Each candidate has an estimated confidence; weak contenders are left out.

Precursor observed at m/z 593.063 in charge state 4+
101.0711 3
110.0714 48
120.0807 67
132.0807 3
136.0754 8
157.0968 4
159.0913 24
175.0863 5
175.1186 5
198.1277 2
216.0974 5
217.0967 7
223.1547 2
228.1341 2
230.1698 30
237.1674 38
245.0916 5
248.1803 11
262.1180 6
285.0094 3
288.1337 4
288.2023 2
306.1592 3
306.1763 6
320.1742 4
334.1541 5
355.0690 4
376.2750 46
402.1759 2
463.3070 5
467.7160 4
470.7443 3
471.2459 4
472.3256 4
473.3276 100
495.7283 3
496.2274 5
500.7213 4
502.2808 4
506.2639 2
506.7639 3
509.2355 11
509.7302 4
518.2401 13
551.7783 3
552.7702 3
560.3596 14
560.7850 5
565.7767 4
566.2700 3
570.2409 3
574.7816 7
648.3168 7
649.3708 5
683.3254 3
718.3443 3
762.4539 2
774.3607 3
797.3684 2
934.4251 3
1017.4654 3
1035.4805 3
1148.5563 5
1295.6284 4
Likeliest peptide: FNGGGHINHTIFWTNLSPK(+229.16), probability 0.99
Elemental formula: C107[13C]4H162N29[15N]O28
Explained intensity: 79%
Bond coverage: 12 of 18
From protein: Superoxide dismutase [Mn], mitochondrial (Sod2, P09671)
Location: 90-108
Assignments: {"376.2750": "y_1", "473.3276": "y_2", "237.1674": "y_2²⁺", "560.3596": "y_3", "262.1180": "b_2", "570.2409": "b_6", "683.3254": "b_7", "797.3684": "b_8", "934.4251": "b_9", "467.7160": "b_9²⁺", "1035.4805": "b_10", "518.2401": "b_10²⁺", "1148.5563": "b_11", "574.7816": "b_11²⁺", "1295.6284": "b_12", "648.3168": "b_12²⁺", "566.2700": "b_15³⁺", "245.0916": "b_2-NH3", "1017.4654": "b_10-H2O", "509.2355": "b_10-H2O²⁺", "509.7302": "b_10-NH3²⁺", "565.7767": "b_11-H2O²⁺", "216.0974": "int(TN)", "228.1341": "int(IN)", "288.1337": "int(WT)", "306.1592": "int(FW-CO)", "334.1541": "int(FW)", "402.1759": "int(WTN)", "110.0714": "H immonium", "120.0807": "F immonium", "159.0913": "W immonium", "230.1698": "intact tag"}

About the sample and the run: Organism: Mus musculus. Conditions of this sample: material: primary lung fibroblasts; tmt channels: control, hypoosmotic, hyperosmotic, low temperature, high temperature (duplicates) mixed in one run. Proteolysis was carried out with trypsin. The measurements used Q Exactive as the mass spectrometer and HCD for fragmentation.